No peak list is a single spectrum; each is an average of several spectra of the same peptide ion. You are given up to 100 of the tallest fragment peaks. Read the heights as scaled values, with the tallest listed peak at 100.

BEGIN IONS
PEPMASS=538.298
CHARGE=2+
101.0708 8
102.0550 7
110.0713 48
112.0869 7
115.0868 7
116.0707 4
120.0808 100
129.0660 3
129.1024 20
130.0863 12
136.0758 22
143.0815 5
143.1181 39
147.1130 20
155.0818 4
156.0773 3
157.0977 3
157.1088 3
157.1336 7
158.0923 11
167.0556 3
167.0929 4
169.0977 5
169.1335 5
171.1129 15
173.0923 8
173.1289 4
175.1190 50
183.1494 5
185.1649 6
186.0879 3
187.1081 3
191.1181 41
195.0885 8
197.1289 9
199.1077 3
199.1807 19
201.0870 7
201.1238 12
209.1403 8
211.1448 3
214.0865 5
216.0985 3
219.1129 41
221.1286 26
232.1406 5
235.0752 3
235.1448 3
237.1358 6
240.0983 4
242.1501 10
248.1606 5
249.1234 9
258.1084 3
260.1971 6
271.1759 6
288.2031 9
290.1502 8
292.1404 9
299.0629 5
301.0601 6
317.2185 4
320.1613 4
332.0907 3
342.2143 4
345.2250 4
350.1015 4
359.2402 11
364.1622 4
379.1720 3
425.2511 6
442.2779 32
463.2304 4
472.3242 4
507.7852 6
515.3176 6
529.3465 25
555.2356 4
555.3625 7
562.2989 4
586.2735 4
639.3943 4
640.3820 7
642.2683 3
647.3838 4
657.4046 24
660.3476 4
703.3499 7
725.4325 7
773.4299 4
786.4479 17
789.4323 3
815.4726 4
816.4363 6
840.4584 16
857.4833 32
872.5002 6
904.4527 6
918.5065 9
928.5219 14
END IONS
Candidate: FAAEQGIALR, probability 99%
Formula: C48H78N14O14 | Calculated monoisotopic mass: 1074.5822 Da | Explained intensity: 52% | Bond coverage: 9 of 9 | Protein's organism: Escherichia coli
Matched peaks:
m/z 101.0708: imm Q
m/z 102.0550: imm E
m/z 112.0869: imm R-NH3
m/z 115.0868: internal AA-CO
m/z 120.0808: imm F
m/z 143.0815: internal AA
m/z 143.1181: internal GI-CO
m/z 157.1088: y1-H2O
m/z 158.0923: y1-NH3
m/z 171.1129: internal GI
m/z 173.0923: internal AE-CO
m/z 175.1190: y1
m/z 186.0879: internal QG
m/z 191.1181: a2
m/z 201.0870: internal AE
m/z 219.1129: b2
m/z 240.0983: internal EQ-H2O
m/z 242.1501: internal GIA
m/z 258.1084: internal EQ
m/z 271.1759: y2-NH3
m/z 288.2031: y2
m/z 290.1502: b3
m/z 342.2143: y3-NH3
m/z 359.2402: y3
m/z 472.3242: y4
m/z 529.3465: y5
m/z 640.3820: y6-NH3
m/z 657.4046: y6
m/z 786.4479: y7
m/z 840.4584: y8-NH3
m/z 857.4833: y8
m/z 928.5219: y9

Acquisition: Species sampled: Escherichia coli. Fragmented by HCD.